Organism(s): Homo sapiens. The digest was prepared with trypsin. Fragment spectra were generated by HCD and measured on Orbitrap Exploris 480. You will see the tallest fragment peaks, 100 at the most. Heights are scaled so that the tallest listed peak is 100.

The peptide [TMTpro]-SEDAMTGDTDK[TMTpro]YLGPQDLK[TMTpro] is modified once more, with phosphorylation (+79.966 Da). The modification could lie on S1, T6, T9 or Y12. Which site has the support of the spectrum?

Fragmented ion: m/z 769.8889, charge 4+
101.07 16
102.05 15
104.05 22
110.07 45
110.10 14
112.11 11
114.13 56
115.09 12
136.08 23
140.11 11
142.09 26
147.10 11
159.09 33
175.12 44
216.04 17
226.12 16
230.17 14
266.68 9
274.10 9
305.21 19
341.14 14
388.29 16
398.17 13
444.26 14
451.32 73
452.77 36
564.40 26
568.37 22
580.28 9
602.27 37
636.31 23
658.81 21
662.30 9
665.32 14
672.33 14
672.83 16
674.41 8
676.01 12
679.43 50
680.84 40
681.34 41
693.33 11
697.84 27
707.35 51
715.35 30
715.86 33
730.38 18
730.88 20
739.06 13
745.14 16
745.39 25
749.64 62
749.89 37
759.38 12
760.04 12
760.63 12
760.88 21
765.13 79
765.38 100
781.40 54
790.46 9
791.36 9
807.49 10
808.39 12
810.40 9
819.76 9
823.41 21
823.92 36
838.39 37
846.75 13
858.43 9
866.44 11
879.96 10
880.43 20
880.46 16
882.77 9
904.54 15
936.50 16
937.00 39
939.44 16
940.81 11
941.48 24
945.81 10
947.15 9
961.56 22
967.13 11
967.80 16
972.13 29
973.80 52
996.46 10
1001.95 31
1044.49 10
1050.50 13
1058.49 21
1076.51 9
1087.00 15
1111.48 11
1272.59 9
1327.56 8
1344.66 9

A fit to b11^2 at 880.43 and b10 at 1327.56 is obtained with Y12 and not with T9. It is Y12, and not T6, that fits b11^2 at 880.43, b6 at 939.44 and b8 at 1111.48. b3 at 636.31, b4 at 707.35 and b5 at 838.39 can be matched with the modification on Y12, but not with it on S1. Site assignment: Y12 ([TMTpro]-SEDAMTGDTDK[TMTpro]Y[Phospho]LGPQDLK[TMTpro]).

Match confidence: 0.99
Assignments:
  765.38 precursor-18^4
  451.32 y1
  707.35 b4
  679.43 y3
  838.39 b5
  452.77 y5^2
  1001.95 b12^2
  564.40 y2
  745.39 precursor-98^4
  136.08 immonium Y
  636.31 b3
  961.56 y6
  104.05 immonium M
  1058.49 b13^2
  880.43 b11^2
  305.21 tag ion
  216.04 immonium Y(ph)
  101.07 immonium Q
  939.44 b6
  904.54 y5
  102.05 immonium E
  1087.00 b14^2
  444.26 y5-17^2
  341.14 int(PQD)
  398.17 int(GPQD)
  1111.48 b8
  807.49 y4
  996.46 b7
  791.36 int(DK[TMTpro]Y[Phospho])
  274.10 int(TGD)
  810.40 a5
  790.46 y4-17
  1327.56 b10